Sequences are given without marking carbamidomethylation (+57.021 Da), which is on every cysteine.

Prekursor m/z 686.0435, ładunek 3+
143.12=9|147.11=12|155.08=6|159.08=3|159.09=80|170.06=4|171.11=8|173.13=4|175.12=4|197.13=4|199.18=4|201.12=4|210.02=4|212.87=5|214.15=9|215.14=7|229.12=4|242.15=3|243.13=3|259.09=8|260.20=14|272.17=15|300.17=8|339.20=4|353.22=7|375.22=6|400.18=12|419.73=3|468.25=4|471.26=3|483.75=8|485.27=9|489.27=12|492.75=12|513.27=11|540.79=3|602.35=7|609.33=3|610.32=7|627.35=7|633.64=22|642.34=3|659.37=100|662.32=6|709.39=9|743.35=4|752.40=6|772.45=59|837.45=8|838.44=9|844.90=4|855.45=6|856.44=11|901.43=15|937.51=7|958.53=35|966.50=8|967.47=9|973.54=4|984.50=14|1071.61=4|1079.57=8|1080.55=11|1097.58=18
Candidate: QIKQEVEELWIGLNDLK with an M+1 precursor
Assignment confidence: probable
Theoretical neutral mass: 2054.1048 Da
Bonds covered: 12 of 16
Protein: C-type mannose receptor 2 (MRC2, Q9UBG0)
Protein positions: 432-448
Neutral mass: 2055.109 Da (M+1 peak)
Order taken from the database: Q1-I2, K3-E5, V6-E7
Ion assignments: [(143.12, "IG-CO internal"), (147.11, "y1"), (159.09, "immonium W"), (171.11, "IG internal"), (201.12, "EV-CO internal"), (214.15, "a2"), (215.14, "EL-CO internal"), (229.12, "EV internal"), (242.15, "b2"), (243.13, "EL internal"), (259.09, "EE internal"), (260.20, "y2"), (272.17, "LW-CO internal"), (300.17, "LW internal"), (353.22, "b3-NH3"), (375.22, "y3"), (400.18, "GLND internal"), (471.26, "y4-H2O"), (483.75, "b8-H2O^2+"), (485.27, "KQEV internal"), (489.27, "y4"), (492.75, "b8^2+"), (602.35, "y5"), (609.33, "b5-H2O"), (610.32, "b5-NH3"), (627.35, "b5"), (659.37, "y6"), (709.39, "b6-NH3"), (772.45, "y7"), (837.45, "b7-H2O"), (838.44, "b7-NH3"), (855.45, "b7"), (958.53, "y8"), (966.50, "b8-H2O"), (967.47, "b8-NH3"), (984.50, "b8"), (1071.61, "y9"), (1079.57, "b9-H2O"), (1080.55, "b9-NH3"), (1097.58, "b9")]

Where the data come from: The material is from Homo sapiens. Sample conditions: material: lung tissue; clinical group: lung adenocarcinoma tumor; method: nanoLC-MS/MS, Q Exactive Plus, data-dependent, label-free. Cleavage enzyme: trypsin. Fragmented by HCD.